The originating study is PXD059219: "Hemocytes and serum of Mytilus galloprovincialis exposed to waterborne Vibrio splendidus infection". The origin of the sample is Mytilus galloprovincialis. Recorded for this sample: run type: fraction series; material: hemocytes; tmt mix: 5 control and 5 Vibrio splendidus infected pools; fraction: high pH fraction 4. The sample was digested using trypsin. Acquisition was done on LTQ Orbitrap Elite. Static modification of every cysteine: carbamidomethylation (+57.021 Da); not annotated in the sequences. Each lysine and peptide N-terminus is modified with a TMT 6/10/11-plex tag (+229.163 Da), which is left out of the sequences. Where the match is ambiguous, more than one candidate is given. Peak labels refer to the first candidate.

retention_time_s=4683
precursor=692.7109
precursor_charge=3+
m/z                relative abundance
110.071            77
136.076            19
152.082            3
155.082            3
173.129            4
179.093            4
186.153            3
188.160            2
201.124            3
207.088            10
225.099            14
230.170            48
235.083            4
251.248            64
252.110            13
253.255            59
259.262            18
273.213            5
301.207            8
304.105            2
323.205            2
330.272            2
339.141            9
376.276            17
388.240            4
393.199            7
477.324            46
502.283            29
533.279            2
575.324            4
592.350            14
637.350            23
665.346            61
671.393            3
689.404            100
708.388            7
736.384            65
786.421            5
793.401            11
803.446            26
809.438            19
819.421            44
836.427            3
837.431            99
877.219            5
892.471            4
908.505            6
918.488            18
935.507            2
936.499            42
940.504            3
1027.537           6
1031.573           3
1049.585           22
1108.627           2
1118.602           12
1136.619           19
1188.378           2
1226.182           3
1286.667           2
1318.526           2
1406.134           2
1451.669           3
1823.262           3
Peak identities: 376.28 y1, 477.32 y2, 592.35 y3, 689.40 y4, 803.45 y5, 940.50 y6, 1027.54 y7, 301.21 b1, 388.24 b2, 502.28 b4, 665.35 b5, 736.38 b6, 837.43 b7, 936.50 b8, 1049.59 b9, 1136.62 b10, 575.32 y3-NH3, 671.39 y4-H2O, 786.42 y5-NH3, 836.43 y14-NH3(2+), 819.42 b7-H2O, 918.49 b8-H2O, 1031.57 b9-H2O, 1118.60 b10-H2O, 273.21 a1, 637.35 a5, 708.39 a6, 809.44 a7, 908.51 a8, 1108.63 a10, 173.13 internal-TV-CO, 201.12 internal-TV, 207.09 internal-SH-H2O, 225.10 internal-SH, 252.11 internal-HN, 339.14 internal-SHN, 110.07 immonium H, 136.08 immonium Y, 230.17 cleaved tag
Interpretation: ASGGYATVISHNPDTK
Probability correct: 0.99
Modified residues: only the fixed ones; Chemical formula: C85[13C]8H148N22[15N]2O29; Calculated mass: 2075.1053 Da; Bond coverage: 14 of 15; Protein match: Large ribosomal subunit protein uL2 (MGAL_10B002447, A0A8B6C5C7); Residues: 129-144; Species: Mytilus galloprovincialis; Neutral mass: 2075.111 Da; Residues whose order the peaks leave open: none